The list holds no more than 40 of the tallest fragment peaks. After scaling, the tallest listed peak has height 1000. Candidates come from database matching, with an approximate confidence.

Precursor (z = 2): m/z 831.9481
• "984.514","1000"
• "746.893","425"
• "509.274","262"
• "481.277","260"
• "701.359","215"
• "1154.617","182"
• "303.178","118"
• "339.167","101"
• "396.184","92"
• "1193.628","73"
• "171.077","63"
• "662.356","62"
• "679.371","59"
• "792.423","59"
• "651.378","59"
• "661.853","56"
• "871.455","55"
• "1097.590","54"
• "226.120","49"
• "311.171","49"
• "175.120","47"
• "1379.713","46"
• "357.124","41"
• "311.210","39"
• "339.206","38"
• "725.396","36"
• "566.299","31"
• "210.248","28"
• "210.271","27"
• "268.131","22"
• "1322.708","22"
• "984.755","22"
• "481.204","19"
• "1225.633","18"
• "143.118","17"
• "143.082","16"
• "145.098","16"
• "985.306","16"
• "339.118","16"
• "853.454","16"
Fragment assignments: 175.12 [y(1)] | 303.18 [y(3)] | 701.36 [y(7)] | 871.46 [y(9)] | 984.51 [y(10)] | 1097.59 [y(11)] | 1154.62 [y(12)] | 1225.63 [y(13)] | 1322.71 [y(14)] | 661.85 [y(14)^2+] | 1379.71 [y(15)] | 746.89 [y(16)^2+] | 509.27 [b(6)] | 566.30 [b(7)] | 679.37 [b(8)] | 792.42 [b(9)] | 853.45 [y(9)-H2O] | 143.12 [a(2)] | 481.28 [a(6)] | 651.38 [a(8)] | 143.08 [int. P[Oxidation]G-CO] | 171.08 [int. P[Oxidation]G] | 226.12 [int. GPA] | 268.13 [int. P[Oxidation]GP] | 339.17 [int. P[Oxidation]GPA] | 662.36 [y(14)^2+ isotope]
Top candidate: GLP[Oxidation]GPAGLP[Oxidation]GIP[Oxidation]GIDGAR
Match probability: 75%

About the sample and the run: Taxon: Mus musculus. Experimental condition: strain: C57BL/6J; genotype: wild type; material: peritoneum; site: original labeled patch; treatment: surface matrix labeling with NHS-biotin and distant injury; time: 24 hours post injury; extract: streptavidin pulldown of biotin-labeled matrix. The digest was prepared with trypsin. MS2 spectra: HCD, acquired on Q Exactive HF.